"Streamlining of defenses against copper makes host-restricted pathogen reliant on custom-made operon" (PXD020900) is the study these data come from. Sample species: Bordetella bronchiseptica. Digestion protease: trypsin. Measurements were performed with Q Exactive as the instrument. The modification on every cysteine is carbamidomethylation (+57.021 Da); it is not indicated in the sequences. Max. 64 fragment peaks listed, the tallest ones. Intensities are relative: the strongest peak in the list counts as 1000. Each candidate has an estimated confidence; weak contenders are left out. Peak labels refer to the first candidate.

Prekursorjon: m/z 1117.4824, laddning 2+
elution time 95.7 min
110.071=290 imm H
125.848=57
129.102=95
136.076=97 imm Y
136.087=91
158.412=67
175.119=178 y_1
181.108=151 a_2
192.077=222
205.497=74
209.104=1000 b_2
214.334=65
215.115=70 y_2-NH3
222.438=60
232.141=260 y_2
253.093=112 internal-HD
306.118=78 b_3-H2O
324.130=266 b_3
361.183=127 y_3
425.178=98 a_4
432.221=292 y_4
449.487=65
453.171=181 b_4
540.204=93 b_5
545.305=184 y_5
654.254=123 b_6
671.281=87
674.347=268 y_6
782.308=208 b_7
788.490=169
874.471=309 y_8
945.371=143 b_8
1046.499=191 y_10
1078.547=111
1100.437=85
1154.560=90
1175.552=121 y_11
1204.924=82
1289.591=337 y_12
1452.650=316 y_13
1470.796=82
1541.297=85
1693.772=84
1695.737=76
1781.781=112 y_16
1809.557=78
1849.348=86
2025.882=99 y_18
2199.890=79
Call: AHDESNQYNEGDTVEIAEGR
Probability correct: 0.99
Calculated monoisotopic mass: 2232.9519 Da
Precursor mass error: -0.8 ppm
Explained intensity: 74%
Bond coverage: 16 of 19
From protein: Small ribosomal subunit protein uS17 (rpsQ, Q7WRB6)
Taxon: Bordetella bronchiseptica
Neutral mass: 2232.950 Da
Order taken from the database: A1-H2, G11-D12, T13-V14